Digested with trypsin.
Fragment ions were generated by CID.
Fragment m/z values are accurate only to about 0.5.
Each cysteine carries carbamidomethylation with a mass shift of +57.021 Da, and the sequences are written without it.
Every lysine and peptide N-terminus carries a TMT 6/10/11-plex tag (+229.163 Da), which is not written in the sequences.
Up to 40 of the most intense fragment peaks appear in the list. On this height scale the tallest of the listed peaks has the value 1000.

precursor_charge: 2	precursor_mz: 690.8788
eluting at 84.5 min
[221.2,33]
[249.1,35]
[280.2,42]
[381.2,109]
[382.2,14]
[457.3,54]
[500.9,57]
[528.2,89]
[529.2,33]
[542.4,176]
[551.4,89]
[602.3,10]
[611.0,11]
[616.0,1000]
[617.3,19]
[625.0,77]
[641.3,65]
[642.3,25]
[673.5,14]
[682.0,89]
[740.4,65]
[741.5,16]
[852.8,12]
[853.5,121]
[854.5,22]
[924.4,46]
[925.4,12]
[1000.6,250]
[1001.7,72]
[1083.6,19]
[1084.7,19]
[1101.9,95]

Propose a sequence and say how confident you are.
NLPWLFTFN, high

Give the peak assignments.
y2 at 280.2 | y3 at 381.2 | y3 iso1 at 382.2 | b2 at 457.3 | y4 at 528.2 | y4 iso1 at 529.2 | y5 at 641.3 | y5 iso1 at 642.3 | precursor-18^2 at 682.0 | b4 at 740.4 | b4 iso1 at 741.5 | b5 at 853.5 | b5 iso1 at 854.5 | y7 at 924.4 | y7 iso1 at 925.4 | b6 at 1000.6 | b6 iso1 at 1001.7 | b7-18 at 1083.6

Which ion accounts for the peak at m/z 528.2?
The peak at m/z 528.2 comes from y4, that is, the last 4 residues (FTFN), charge 1+.